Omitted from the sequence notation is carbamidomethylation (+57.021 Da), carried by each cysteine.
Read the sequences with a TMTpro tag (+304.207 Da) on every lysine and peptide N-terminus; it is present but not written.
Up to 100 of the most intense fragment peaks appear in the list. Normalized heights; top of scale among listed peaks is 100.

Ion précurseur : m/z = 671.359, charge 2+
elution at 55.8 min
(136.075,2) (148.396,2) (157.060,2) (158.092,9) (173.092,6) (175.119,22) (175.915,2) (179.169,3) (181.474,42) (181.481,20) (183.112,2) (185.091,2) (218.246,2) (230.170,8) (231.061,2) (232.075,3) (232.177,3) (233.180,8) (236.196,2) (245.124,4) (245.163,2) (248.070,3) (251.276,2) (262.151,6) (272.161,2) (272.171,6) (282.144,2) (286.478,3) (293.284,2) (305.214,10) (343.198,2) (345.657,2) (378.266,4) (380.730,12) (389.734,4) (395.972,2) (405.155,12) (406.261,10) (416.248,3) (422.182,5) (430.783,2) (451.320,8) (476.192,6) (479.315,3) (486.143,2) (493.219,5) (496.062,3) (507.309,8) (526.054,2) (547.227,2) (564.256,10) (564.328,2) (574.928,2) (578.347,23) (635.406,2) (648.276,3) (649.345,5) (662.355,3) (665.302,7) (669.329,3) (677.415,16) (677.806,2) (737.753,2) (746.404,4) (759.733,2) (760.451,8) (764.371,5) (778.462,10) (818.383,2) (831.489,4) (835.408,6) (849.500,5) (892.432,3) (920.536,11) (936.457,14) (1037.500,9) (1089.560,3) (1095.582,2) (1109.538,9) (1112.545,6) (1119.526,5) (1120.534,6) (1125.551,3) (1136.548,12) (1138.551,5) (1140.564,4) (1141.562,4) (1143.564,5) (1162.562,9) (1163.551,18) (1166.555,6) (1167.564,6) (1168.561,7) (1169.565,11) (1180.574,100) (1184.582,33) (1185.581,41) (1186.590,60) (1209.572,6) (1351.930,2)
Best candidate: TTAVTAACSR
ID confidence: secure, 99%
Modified residues: only the fixed ones
Chemical formula: C48[13C]7H97N15[15N]2O19S
Calculated monoisotopic mass: 1340.7043 Da
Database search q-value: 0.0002
Protein: Peroxisomal ATPase PEX6 (Pex6, Q99LC9)
Protein's organism: Mus musculus
Precursor neutral mass: 1340.703 Da
Order taken from the database: none
Fragment ions: 158.09 (y1-NH3), 175.12 (y1), 245.12 (y2-NH3), 262.15 (y2), 272.16 (TAV internal), 305.21 (cleaved tag), 343.20 (AVTA internal), 378.27 (a1), 405.16 (y3-NH3), 406.26 (b1), 422.18 (y3), 476.19 (y4-NH3), 479.32 (a2), 493.22 (y4), 507.31 (b2), 547.23 (y5-NH3), 564.26 (y5), 578.35 (b3), 648.28 (y6-NH3), 662.36 (precursor-H2O 2+), 665.30 (y6), 677.42 (b4), 760.45 (b5-H2O), 764.37 (y7), 778.46 (b5), 818.38 (y8-NH3), 831.49 (b6-H2O), 835.41 (y8), 849.50 (b6), 920.54 (b7), 936.46 (y9)

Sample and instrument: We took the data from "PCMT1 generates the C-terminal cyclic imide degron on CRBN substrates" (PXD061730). The study's record names Homo sapiens and Mus musculus. Conditions of this sample: run type: fraction series; material: hippocampus; tmt channels: wild type and Crbn knockout mice (4 each); fraction: 4. Protein cleavage by trypsin. The fragmentation method was HCD, and the measurements were made on Orbitrap Eclipse.